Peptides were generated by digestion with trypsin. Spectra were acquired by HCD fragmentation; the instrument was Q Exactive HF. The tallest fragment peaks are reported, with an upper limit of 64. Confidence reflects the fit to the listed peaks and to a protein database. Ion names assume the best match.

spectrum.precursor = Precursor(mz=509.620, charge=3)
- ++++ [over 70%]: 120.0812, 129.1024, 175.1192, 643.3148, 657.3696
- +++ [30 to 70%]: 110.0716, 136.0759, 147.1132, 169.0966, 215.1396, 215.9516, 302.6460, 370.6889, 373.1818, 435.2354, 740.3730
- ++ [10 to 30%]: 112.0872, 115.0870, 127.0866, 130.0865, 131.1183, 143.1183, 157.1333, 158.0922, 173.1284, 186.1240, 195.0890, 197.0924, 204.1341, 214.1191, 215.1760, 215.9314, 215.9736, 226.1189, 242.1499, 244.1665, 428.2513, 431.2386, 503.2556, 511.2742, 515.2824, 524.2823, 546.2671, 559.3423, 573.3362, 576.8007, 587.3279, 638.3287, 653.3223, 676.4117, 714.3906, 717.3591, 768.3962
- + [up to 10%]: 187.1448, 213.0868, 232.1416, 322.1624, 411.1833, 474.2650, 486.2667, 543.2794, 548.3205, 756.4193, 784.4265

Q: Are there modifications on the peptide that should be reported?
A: None.

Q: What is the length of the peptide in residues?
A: It contains 13 residues.

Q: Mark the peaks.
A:
- y1 +R, 175.1192
- y3 +PY, 435.2354
- y4 +L, 548.3205
- y5 +K, 676.4117
- y11^2, 657.3696
- y12^2 +N, 714.3906
- b2 +VN, 214.1191
- y1-NH3, 158.0922
- y8-H2O^2, 486.2667
- b2-NH3, 197.0924
- a2, 186.1240
- internal PARPTD, 638.3287
- R-NH3 immonium, 112.0872
- Y immonium, 136.0759

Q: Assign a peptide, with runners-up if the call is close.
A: VNPARPTDKLPYR
Confidence: firm, 99%

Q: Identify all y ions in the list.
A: y1, y3, y4, y5, y11 and y12.

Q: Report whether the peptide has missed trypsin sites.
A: Cleavage did not occur after K9; the total is 1.

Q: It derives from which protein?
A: VOC domain-containing protein (LOC100834312, I1HL59), residues 106 to 118.